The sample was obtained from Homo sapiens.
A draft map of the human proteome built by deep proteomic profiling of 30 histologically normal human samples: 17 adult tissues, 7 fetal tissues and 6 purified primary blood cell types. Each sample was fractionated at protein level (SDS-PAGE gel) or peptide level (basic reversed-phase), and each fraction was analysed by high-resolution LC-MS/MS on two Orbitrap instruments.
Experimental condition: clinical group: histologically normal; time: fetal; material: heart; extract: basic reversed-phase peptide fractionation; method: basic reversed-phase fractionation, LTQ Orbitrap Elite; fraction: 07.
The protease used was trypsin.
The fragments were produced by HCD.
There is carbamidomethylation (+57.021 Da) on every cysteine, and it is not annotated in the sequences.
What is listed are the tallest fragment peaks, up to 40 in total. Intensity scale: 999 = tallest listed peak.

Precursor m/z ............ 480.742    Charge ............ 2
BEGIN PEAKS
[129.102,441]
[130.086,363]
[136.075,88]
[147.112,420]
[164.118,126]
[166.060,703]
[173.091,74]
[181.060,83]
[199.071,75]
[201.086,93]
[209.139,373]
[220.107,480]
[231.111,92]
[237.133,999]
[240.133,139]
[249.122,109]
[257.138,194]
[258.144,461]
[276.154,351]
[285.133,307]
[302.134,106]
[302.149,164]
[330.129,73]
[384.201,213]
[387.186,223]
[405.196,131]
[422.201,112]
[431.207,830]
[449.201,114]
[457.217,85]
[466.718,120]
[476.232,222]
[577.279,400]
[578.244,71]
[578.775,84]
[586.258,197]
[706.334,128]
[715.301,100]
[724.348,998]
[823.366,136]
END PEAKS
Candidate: VHFTAEEK, confident
Mods: none
Bond coverage: 7 of 7
Peak identities:
b2: 237.133
y6: 724.348
y7^2: 431.207
y2-H2O: 258.144
y1-H2O: 129.102
y1: 147.112
y5: 577.279
a2: 209.139
y1-NH3: 130.086
y2: 276.154
internal-HF: 285.133
y3-H2O: 387.186
y4: 476.232
b3: 384.201
internal-HF-CO: 257.138
y3: 405.196
y6-H2O: 706.334
internal-FTAE: 449.201
y7-H2O^2: 422.201
internal-FT: 249.122
internal-TAE: 302.134
internal-AE: 201.086
internal-FT-H2O: 231.111
internal-HFTA: 457.217
internal-TA: 173.091
internal-AEE: 330.129